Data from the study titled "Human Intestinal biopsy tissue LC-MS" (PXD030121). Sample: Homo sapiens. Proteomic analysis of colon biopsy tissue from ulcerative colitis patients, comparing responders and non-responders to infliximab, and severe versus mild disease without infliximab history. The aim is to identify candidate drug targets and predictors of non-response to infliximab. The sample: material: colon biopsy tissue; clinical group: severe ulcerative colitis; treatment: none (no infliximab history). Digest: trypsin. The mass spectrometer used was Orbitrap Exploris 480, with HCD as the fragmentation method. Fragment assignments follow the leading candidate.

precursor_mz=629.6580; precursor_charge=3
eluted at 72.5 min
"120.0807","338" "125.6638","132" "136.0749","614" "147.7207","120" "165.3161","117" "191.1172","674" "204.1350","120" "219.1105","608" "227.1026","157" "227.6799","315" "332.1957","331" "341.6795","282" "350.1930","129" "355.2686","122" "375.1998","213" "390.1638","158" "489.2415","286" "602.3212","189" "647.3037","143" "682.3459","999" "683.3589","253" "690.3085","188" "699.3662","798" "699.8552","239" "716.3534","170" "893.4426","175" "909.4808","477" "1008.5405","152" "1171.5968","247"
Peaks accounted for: 204.1350 is y2 +GK, 375.1998 is y4 +GN, 489.2415 is y5 +N, 602.3212 is y6 +I, 699.3662 is y7 +P, 350.1930 is y7++, 909.4808 is y9 +N[Ammonia-loss]L, 1008.5405 is y10 +V, 1171.5968 is y11 +Y, 219.1105 is b2 +AF, 332.1957 is b3 +L, 716.3534 is b7, 682.3459 is y7-NH3, 341.6795 is y7-NH3++, 191.1172 is a2, 227.1026 is internal PE, 390.1638 is internal PEY, 120.0807 is imm. F, 136.0749 is imm. Y
Putative peptide: AFLASPEYVN[Ammonia-loss]LPINGNGK (70%); anything else (30%)